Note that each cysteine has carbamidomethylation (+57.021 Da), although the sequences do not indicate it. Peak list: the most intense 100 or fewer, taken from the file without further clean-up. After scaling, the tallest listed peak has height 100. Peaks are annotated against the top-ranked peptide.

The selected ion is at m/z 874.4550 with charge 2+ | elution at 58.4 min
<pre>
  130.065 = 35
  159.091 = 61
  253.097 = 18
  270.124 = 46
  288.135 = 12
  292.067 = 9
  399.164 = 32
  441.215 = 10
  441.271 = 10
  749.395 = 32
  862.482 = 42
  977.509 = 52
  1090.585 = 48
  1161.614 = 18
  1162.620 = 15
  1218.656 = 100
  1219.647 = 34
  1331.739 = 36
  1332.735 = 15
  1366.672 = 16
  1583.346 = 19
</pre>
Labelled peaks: 159.091 immonium W; 270.124 b2-H2O; 288.135 b2; 399.164 b3-H2O; 749.395 y6; 862.482 y7; 977.509 y8; 1090.585 y9; 1161.614 y10; 1162.620 y10 M+1; 1218.656 y11; 1331.739 y12; 1332.735 y12 M+1
Match: WTELGALDILQM[Dioxidation]LGR, 85%; else another sequence or form, 15%
Modified residues: dioxidation on M12
Formula: C77H126N20O24S
Protein: U5 small nuclear ribonucleoprotein 200 kDa helicase (SNRNP200, O75643)
Protein positions: 841-855
Species: Homo sapiens
Order taken from the database: W1-T2, L10-R15

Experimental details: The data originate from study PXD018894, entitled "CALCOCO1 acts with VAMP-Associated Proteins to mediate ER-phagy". Material from Homo sapiens was analysed. The sample: strain: Flp-In T-REx HEK293; material: cell lysate; genotype: stable expression of EGFP-CALCOCO1; treatment: bait: EGFP-CALCOCO1; extract: GFP immunoprecipitate. The digesting enzyme was trypsin. Instrument and fragmentation method: Q Exactive, HCD.